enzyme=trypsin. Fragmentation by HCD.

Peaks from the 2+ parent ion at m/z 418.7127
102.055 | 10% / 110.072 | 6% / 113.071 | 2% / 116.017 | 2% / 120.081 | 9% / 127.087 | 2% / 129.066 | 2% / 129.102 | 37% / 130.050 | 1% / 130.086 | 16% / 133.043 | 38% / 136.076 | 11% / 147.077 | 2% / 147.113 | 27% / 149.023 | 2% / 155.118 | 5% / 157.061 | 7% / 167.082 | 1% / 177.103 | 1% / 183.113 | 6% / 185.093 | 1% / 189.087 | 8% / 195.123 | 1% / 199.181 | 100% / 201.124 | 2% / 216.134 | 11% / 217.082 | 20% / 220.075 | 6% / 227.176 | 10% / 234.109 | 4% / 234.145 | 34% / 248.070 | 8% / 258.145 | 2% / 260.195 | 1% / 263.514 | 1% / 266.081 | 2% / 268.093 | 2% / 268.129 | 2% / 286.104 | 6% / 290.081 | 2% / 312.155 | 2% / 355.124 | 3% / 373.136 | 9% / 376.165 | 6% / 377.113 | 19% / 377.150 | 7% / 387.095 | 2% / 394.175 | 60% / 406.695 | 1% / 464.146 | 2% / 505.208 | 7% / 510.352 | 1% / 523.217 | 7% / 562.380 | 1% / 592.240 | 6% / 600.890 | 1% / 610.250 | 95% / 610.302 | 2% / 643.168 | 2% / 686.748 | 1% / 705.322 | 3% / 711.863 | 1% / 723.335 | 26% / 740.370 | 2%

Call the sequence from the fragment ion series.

A precursor at m/z 418.7127 with charge 2+ means a neutral mass of 835.411 Da.

y ions in order from the C-terminus, measured from water plus a proton (19.018):
y1 147.113: +128.095 = K
y2 234.145: +87.032 = S
y3 394.175: +160.030 = C(+57.02)
y4 523.217: +129.042 = E
y5 610.250: +87.033 = S
y6 723.335: +113.085 = L/I
The last y ion falls 113.08 short of MH+, which corresponds to L/I

Spectrum assigned to IISEC(cam)SK (calc. 835.411 Da). Telling L from I takes more than these masses.

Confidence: firm, 98%
Ion assignments: 102.055 [Imm-E], 129.102 [y1-H2O+], 130.086 [y1-NH3+], 133.043 [Imm-C(cam)], 147.113 [y1+], 183.113 [int(IS-H2O)], 189.087 [int(SE-CO)], 199.181 [a2+], 201.124 [int(IS)], 216.134 [y2-H2O+], 217.082 [int(SE)], 220.075 [int(C(cam)S-CO)], 227.176 [b2+], 234.145 [y2+], 248.070 [int(C(cam)S)], 290.081 [int(EC(cam))], 376.165 [y3-H2O+], 377.113 [int(SEC(cam))], 377.150 [y3-NH3+], 394.175 [y3+], 464.146 [int(SEC(cam)S)], 505.208 [y4-H2O+], 523.217 [y4+], 592.240 [y5-H2O+], 610.250 [y5+], 705.322 [y6-H2O+], 723.335 [y6+]